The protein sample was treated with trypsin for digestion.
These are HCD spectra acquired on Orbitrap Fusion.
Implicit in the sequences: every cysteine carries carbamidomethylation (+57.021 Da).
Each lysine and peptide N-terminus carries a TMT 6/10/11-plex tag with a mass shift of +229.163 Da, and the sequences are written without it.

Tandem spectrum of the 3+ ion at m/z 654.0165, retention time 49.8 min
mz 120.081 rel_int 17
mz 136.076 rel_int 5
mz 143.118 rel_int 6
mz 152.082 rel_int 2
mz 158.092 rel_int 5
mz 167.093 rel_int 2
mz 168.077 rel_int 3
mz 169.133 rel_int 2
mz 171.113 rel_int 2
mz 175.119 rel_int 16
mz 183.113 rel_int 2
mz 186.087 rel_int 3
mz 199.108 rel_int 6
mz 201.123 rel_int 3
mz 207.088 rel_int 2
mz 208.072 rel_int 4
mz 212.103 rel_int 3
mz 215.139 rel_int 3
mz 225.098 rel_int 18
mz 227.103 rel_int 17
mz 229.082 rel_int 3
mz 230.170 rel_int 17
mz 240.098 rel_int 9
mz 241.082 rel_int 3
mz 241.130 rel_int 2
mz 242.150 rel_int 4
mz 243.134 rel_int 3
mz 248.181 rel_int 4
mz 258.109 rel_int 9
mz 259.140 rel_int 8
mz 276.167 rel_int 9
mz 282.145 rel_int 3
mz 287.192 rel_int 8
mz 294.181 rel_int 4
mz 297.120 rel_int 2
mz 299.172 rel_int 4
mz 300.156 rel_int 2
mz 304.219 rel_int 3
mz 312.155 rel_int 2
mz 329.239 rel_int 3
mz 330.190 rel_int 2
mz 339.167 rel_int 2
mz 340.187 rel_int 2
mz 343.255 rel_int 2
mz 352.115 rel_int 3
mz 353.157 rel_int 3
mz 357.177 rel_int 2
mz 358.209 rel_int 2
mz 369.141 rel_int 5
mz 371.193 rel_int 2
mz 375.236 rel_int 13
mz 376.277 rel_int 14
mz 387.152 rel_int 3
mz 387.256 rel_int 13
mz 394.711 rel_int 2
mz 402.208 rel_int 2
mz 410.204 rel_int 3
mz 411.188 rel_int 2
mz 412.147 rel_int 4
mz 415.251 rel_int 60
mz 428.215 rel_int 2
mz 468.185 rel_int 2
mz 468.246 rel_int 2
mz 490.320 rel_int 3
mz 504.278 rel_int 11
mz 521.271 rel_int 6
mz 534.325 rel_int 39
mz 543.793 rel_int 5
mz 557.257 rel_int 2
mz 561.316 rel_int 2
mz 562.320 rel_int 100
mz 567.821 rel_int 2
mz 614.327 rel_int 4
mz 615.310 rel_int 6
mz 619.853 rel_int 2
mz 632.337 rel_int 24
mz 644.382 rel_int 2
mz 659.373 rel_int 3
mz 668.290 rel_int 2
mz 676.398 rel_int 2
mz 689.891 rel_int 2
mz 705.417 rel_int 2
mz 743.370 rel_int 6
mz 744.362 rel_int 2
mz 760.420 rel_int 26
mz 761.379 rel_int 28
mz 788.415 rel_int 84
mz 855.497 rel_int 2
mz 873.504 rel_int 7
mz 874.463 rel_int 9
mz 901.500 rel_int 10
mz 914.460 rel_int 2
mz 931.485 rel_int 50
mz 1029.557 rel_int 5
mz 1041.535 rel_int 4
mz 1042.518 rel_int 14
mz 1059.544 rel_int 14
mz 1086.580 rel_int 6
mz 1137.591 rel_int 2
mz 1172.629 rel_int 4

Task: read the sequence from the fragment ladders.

The precursor has m/z 654.0165 and charge 3+, which gives a neutral mass of 1959.028 Da.

The y ions, taken from the C-terminus, build up from water plus a proton (19.018):
y1 175.119: +156.101 = R
y2 276.167: +101.048 = T
y3 375.236: +99.069 = V
y4 504.278: +129.042 = E
y5 632.337: +128.059 = Q
y6 761.379: +129.042 = E
y7 874.463: +113.084 = L/I
y8 931.485: +57.022 = G
y9 1059.544: +128.059 = Q
y10 1172.629: +113.085 = L/I
How far from the last y ion to MH+? 787.41 = unidentified residues

b-ion ladder, read starting at the N-terminus, from a single proton (1.007):
b1 287.192: +286.185 = G with the terminal +229.16
b2 415.251: +128.059 = Q
b3 562.320: +147.069 = F
b4 659.373: +97.053 = P
b5 788.415: +129.042 = E
b6 901.500: +113.085 = L/I
b7 1029.557: +128.057 = Q
b8 1086.580: +57.023 = G

The spectrum matches GQFPELQGLEQEVTR, whose calculated mass is 1959.026 Da. Note that the steps do not separate L from I.

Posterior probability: 99%
What each peak is: 120.081 = F immonium, 143.118 = GL-CO internal, 158.092 = y1-NH3+, 171.113 = GL internal, 175.119 = y1+, 183.113 = VT-H2O internal, 186.087 = QG internal, 199.108 = PE-CO internal, 201.123 = VT internal, 215.139 = EL-CO internal, 227.103 = PE internal, 230.170 = tag ion, 240.098 = EQ-H2O internal, 242.150 = LQ internal, 243.134 = EL internal, 258.109 = EQ internal, 259.140 = y2-NH3+, 276.167 = y2+, 282.145 = GLE-H2O internal, 287.192 = b1+, 299.172 = LQG internal, 300.156 = GLE internal, 339.167 = QEV-H2O internal, 340.187 = PEL internal, 357.177 = QEV internal, 358.209 = y3-NH3+, 369.141 = EQE-H2O internal, 371.193 = ELQ internal, 375.236 = y3+, 387.152 = EQE internal, 387.256 = a2+, 415.251 = b2+, 428.215 = ELQG internal, 468.246 = PELQ internal, 504.278 = y4+, 521.271 = y9-H2O++, 534.325 = a3+, 562.320 = b3+, 614.327 = y5-H2O+, 615.310 = y5-NH3+, 632.337 = y5+, 659.373 = b4+, 743.370 = y6-H2O+, 760.420 = a5+, 761.379 = y6+, 788.415 = b5+, 873.504 = a6+, 874.463 = y7+, 901.500 = b6+, 914.460 = y8-NH3+, 931.485 = y8+, 1029.557 = b7+, 1041.535 = y9-H2O+, 1042.518 = y9-NH3+, 1059.544 = y9+, 1086.580 = b8+, 1172.629 = y10+